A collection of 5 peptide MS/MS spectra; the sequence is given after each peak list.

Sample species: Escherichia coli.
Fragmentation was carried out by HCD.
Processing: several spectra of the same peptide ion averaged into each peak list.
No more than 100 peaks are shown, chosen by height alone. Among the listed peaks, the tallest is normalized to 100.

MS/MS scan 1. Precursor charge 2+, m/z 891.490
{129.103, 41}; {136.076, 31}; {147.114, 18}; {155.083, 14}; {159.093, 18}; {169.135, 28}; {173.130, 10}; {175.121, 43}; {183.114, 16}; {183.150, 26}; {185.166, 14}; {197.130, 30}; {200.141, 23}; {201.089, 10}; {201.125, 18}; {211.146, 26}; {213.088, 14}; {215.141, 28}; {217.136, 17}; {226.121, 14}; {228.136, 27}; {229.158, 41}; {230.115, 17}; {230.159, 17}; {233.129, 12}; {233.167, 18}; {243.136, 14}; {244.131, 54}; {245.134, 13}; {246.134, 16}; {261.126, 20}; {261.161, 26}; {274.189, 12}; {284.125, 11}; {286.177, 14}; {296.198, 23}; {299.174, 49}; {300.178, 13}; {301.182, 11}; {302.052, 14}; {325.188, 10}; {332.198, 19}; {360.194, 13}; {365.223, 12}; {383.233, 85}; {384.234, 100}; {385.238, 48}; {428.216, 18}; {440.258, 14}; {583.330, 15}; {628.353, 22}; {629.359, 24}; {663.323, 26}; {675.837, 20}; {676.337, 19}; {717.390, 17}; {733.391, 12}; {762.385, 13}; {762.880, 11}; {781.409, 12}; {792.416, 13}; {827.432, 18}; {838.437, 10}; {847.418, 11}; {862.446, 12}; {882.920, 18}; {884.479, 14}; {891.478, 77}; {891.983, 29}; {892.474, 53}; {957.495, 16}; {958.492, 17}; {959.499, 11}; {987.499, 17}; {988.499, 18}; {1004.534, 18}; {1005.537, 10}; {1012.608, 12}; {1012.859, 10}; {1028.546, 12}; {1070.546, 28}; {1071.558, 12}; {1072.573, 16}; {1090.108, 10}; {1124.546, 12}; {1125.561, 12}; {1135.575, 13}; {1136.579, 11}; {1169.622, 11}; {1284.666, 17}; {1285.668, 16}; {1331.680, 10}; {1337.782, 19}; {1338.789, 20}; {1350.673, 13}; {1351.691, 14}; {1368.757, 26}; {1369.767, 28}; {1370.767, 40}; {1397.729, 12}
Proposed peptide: VTLALDVWQSLLHMR, probability 0.90
Backbone bonds with an ion: 7 of 14
Fragment assignments:
ion	m/z
immonium W	159.093
a2	173.130
y1	175.121
b2-H2O	183.114
b2	201.125
b3-H2O	296.198
y7	884.479
y8	1070.546
y8 13C	1071.558
y9	1169.622
y10	1284.666
y10 13C	1285.668
y11	1397.729

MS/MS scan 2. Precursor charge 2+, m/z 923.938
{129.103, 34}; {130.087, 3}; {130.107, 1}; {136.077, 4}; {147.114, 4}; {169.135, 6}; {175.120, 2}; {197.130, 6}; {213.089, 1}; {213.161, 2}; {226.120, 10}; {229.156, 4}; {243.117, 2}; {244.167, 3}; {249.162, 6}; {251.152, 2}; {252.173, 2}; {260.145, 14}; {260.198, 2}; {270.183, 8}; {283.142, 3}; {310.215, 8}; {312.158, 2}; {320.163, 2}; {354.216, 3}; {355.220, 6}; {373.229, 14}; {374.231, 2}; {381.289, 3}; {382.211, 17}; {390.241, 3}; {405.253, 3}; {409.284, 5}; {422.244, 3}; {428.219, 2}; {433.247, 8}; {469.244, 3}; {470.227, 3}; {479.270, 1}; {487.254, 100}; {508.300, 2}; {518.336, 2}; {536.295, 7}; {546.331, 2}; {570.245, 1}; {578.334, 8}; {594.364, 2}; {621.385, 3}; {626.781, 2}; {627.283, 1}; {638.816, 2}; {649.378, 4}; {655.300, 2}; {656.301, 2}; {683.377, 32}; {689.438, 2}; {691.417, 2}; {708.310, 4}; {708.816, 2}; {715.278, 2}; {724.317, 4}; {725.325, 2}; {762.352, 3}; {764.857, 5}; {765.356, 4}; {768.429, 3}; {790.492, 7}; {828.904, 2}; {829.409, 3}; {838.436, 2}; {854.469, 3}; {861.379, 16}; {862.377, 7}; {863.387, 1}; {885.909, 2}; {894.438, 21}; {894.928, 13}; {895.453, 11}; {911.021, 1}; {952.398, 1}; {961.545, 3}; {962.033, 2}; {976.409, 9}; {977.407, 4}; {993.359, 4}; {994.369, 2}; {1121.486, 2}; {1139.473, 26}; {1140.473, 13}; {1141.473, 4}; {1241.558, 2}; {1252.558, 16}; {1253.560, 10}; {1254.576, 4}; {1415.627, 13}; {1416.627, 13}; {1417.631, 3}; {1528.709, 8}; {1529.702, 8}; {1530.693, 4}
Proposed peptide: MKLYIYDHCPYC[Carbamidomethyl]LK, probability 0.90
Backbone bonds with an ion: 6 of 13
Fragment assignments:
ion	m/z
y1-H2O	129.103
y1-NH3	130.087
y1-H2O 13C	130.107
immonium Y	136.077
y1	147.114
b2-NH3	243.117
b2	260.145
y2	260.198
b3-H2O	355.220
b3	373.229
b3 13C	374.231
a4	508.300
b4	536.295
a5	621.385
b5	649.378
y10^2	656.301

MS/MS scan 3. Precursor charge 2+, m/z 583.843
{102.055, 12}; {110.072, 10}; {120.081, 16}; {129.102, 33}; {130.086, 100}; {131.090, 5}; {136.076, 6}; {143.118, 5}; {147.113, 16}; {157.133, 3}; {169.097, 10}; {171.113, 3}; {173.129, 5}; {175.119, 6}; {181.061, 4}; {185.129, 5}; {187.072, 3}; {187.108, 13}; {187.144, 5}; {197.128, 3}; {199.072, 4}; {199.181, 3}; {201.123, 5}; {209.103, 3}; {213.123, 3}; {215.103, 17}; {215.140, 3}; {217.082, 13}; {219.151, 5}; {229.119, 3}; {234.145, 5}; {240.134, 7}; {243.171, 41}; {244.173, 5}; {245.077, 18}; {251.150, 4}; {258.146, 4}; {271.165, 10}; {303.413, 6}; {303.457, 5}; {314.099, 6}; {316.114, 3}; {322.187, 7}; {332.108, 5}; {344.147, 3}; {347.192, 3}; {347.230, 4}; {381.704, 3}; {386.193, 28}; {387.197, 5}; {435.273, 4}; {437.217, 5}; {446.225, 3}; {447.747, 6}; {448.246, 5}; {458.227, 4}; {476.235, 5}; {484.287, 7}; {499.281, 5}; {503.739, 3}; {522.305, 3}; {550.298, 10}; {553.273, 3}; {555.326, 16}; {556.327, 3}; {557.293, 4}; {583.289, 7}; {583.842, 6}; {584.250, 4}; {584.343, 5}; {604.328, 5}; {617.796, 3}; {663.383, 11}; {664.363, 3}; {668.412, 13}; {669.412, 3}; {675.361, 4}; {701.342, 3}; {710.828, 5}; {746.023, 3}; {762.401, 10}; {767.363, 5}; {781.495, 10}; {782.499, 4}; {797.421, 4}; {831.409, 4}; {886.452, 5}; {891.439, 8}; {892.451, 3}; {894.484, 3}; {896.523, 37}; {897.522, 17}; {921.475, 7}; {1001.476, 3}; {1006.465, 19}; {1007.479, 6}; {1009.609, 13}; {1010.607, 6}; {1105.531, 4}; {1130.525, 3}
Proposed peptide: [Carboxymethyl]-VLDLIAHISK, probability 0.99
Backbone bonds with an ion: 9 of 9
Fragment assignments:
ion	m/z
immonium H	110.072
y1-H2O	129.102
a1	130.086
a1 13C	131.090
y1	147.113
IA-CO internal	157.133
IS-CO internal	173.129
IA internal	185.129
IS internal	201.123
AH internal	209.103
LD internal	229.119
y2	234.145
a2	243.171
a2 13C	244.173
HI internal	251.150
b2	271.165
IAH internal	322.187
y3	347.230
b3	386.193
b3 13C	387.197
LIAH internal	435.273
y4	484.287
b4	499.281
y5	555.326
y5 13C	556.327
parent^2	583.842
parent^2 13C	584.343
y6	668.412
y6 13C	669.412
y7	781.495
y7 13C	782.499
y8	896.523
y8 13C	897.522
y9	1009.609
y9 13C	1010.607

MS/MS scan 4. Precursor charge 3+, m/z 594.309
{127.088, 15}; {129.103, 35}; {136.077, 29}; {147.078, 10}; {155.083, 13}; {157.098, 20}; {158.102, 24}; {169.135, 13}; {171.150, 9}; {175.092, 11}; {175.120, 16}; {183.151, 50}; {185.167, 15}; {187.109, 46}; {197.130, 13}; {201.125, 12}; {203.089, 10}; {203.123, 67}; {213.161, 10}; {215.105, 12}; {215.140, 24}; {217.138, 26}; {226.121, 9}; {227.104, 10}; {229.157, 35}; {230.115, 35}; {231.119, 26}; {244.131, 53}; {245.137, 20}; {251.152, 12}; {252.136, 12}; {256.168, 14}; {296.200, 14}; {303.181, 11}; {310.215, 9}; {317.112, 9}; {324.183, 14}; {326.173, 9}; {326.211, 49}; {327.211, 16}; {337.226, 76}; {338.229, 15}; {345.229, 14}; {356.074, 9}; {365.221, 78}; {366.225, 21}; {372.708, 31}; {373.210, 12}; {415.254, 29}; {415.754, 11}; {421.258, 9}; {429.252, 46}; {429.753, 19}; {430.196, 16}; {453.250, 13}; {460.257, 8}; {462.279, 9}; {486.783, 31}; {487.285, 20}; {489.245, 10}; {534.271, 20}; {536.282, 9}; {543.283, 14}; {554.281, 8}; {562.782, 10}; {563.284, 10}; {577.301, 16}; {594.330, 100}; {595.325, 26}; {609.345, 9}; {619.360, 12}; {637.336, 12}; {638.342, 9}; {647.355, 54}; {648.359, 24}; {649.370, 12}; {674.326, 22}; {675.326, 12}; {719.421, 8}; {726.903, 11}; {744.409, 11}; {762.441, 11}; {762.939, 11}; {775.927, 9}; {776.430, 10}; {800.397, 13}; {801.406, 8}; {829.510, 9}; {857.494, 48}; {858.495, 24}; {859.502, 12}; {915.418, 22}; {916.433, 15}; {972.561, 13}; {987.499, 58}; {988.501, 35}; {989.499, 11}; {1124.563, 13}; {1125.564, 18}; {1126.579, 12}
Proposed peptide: ISNDIIPIDYTDFVR, probability 0.90
Backbone bonds with an ion: 10 of 14
Fragment assignments:
ion	m/z
immonium Y	136.077
y1	175.120
b2	201.125
y3	421.258
b4	430.196
y4	536.282
b5	543.283
y9-H2O^2	554.281
y9^2	563.284
y5	637.336
y5 13C	638.342
y6	800.397
y6 13C	801.406
y7	915.418
y7 13C	916.433
y9	1125.564
y9 13C	1126.579

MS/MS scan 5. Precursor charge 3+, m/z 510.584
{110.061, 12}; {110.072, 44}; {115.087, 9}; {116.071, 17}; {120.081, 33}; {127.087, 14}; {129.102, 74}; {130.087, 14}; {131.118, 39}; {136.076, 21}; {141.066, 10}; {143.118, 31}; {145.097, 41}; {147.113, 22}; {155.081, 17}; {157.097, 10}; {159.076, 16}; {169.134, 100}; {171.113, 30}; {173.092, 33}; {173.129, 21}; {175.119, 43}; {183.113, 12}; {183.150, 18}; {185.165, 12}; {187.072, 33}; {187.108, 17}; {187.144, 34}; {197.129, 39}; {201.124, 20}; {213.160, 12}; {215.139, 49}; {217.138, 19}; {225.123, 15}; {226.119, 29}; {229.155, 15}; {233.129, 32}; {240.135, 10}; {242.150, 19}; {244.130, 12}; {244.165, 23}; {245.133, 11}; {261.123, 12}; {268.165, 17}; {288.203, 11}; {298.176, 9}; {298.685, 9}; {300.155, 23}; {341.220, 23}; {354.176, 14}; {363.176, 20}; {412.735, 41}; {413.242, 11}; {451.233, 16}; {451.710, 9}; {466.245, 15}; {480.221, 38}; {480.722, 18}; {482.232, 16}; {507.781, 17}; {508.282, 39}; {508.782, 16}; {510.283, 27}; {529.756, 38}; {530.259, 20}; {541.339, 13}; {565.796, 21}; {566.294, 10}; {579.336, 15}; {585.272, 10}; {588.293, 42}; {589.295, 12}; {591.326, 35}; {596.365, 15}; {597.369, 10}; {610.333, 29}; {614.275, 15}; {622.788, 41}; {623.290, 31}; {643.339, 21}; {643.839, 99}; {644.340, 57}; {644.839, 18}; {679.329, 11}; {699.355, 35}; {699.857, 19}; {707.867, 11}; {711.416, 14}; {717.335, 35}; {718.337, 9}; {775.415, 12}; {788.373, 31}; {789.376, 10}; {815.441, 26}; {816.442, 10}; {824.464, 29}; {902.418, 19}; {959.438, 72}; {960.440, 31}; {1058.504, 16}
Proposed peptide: ATLGEVGNAEHML[Dioxidation]R, probability 0.99
Backbone bonds with an ion: 10 of 13
Fragment assignments:
ion	m/z
immonium H	110.072
a2	145.097
b2-H2O	155.081
b2	173.092
y1	175.119
y3^2	226.119
b3-H2O	268.165
LGE internal	300.155
y3	451.233
y7^2	451.710
y8^2	480.221
y8^2 13C	480.722
y9^2	529.756
y9^2 13C	530.259
y10-H2O^2	585.272
y4	588.293
y4 13C	589.295
y11-NH3^2	614.275
y11^2	622.788
y11^2 13C	623.290
y12^2	679.329
y5	717.335
y5 13C	718.337
y6	788.373
y6 13C	789.376
y7	902.418
y8	959.438
y8 13C	960.440
y9	1058.504